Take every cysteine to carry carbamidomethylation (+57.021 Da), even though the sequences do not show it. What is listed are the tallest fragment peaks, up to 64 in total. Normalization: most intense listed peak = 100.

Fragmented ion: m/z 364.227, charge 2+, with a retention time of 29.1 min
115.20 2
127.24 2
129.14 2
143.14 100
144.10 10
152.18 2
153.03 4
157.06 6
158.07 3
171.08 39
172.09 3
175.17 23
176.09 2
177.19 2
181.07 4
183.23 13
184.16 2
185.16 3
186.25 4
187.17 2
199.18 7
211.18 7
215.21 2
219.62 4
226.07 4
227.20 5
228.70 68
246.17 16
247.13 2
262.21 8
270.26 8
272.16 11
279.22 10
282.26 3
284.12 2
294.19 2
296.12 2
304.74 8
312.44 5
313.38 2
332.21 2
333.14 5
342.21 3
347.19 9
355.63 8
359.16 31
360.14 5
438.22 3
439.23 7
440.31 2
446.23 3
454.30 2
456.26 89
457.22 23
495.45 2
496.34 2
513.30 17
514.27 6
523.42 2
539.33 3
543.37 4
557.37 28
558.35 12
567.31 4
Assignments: 175.17 -> y1 +R, 246.17 -> y2 +A, 359.16 -> y3 +L, 456.26 -> y4 +P, 228.70 -> y4++, 557.37 -> y5 +T, 279.22 -> y5++, 171.08 -> b2 +GI, 272.16 -> b3 +T, 157.06 -> y1-H2O, 342.21 -> y3-NH3, 439.23 -> y4-NH3, 539.33 -> y5-H2O, 270.26 -> y5-H2O++, 153.03 -> b2-H2O, 143.14 -> a2, 454.30 -> a5, 360.14 -> y3 isotope, 440.31 -> y4-NH3 isotope, 457.22 -> y4 isotope, 558.35 -> y5 isotope
Peptide candidates:
* GITPLAR | almost certain
Chemical formula: C32H58N10O9 | Theoretical neutral mass: 726.4388 Da | Explained intensity: 73% | Bond coverage: 5 of 6 | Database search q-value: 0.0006 | Order not fixed by the main ion series: G1-I2

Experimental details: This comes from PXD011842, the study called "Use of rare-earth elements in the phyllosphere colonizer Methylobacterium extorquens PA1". Sample: Methylorubrum extorquens PA1. The sample: strain: PA1; material: bacterial cells; setting: in planta (Arabidopsis thaliana phyllosphere). Peptides were produced with trypsin as the protease. Spectra from Orbitrap Fusion, fragmentation method HCD. Low-resolution MS/MS; allow 0.5 m/z on fragment masses.